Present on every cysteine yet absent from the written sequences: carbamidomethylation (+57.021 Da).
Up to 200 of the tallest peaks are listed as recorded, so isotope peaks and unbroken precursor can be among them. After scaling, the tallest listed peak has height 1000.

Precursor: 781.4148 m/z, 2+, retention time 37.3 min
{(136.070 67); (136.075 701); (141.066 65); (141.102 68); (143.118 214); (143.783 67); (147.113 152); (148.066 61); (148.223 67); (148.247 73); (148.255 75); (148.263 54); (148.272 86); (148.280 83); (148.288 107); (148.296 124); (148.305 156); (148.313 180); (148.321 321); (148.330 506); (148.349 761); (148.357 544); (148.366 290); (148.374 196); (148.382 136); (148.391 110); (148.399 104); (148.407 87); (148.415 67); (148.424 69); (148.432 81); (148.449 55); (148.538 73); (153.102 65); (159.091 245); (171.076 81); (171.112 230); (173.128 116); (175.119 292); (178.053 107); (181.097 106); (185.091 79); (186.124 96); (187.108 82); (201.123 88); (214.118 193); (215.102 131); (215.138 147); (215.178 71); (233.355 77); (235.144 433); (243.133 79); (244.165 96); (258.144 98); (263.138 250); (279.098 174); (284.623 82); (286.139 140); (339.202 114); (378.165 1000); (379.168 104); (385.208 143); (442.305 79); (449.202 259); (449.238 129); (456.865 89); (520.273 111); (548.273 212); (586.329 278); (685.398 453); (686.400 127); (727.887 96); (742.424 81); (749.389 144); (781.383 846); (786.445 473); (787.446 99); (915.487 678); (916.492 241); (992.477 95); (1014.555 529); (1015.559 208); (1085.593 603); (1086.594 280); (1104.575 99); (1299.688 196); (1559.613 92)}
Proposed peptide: VYDVAVETPLQTAR
Estimated confidence: 0.99
Modifications: none | Chemical formula: C69H112N18O23 | Theoretical neutral mass: 1560.8148 Da | Error: +0.2 ppm | Cleavages seen: 8 of 13 | Observed mass: 1560.815 Da | Order not shown by the fragments: V1-Y2, P9-A13
Labelled peaks: y1+ (175.119); y6+ (685.398); y7+ (786.445); y8+ (915.487); y9+ (1014.555); y10+ (1085.593); y12+ (1299.688); b2+ (263.138); b3+ (378.165); b5+ (548.273); y8-H2O++ (449.238); a2+ (235.144); a5+ (520.273); internal DVA (286.139); internal PLQ (339.202); internal DVAV (385.208); internal YDVA (449.202); Y immonium (136.075); b3+ M+1 (379.168); y6+ M+1 (686.400); y7+ M+1 (787.446); y8+ M+1 (916.492); y9+ M+1 (1015.559); y10+ M+1 (1086.594)

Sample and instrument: The sample was digested using trypsin. How were the spectra acquired? On Orbitrap Fusion Lumos, using HCD.